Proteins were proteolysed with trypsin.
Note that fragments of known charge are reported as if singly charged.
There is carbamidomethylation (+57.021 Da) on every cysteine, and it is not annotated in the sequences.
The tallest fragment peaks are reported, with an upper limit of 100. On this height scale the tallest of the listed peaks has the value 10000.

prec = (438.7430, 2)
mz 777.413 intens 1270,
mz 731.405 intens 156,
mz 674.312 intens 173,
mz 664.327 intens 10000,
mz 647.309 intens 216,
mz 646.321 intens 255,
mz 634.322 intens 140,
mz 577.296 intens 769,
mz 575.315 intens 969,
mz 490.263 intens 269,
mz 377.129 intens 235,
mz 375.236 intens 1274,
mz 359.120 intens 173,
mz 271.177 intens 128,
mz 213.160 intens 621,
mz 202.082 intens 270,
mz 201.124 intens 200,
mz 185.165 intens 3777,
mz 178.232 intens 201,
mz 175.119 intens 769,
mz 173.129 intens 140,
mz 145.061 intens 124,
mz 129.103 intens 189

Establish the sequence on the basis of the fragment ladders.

The neutral mass is 875.471 Da for the 2+ precursor at m/z 438.7430.

y series, read from the C-terminus, beginning at water plus a proton (19.018):
y1 175.119: +156.101 = R
y3 375.236: +200.117 = a gap that could be L/I + S, or T + V
y4 490.263: +115.027 = D
y5 577.296: +87.033 = S
y6 664.327: +87.031 = S
y7 777.413: +113.086 = L/I
Interval from the last y ion to the full peptide (MH+): 99.07 = V

From these steps alone: VLSSD[200.117 Da]R. Any L could be I.

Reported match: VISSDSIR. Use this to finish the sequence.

200.117: SI, 200.116 by calculation
The whole peptide comes to 875.471 Da, against 875.471 measured.

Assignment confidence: very strong, 99%
Fragment matches:
| m/z | ion |
|---|---|
| 175.119 | y1 |
| 375.236 | y3 |
| 490.263 | y4 |
| 577.296 | y5 |
| 664.327 | y6 |
| 777.413 | y7 |
| 213.160 | b2 |
| 271.177 | y2-NH3 |
| 646.321 | y6-H2O |
| 185.165 | a2 |
| 173.129 | internal-IS-CO |
| 201.124 | internal-IS |
| 377.129 | internal-SSDS |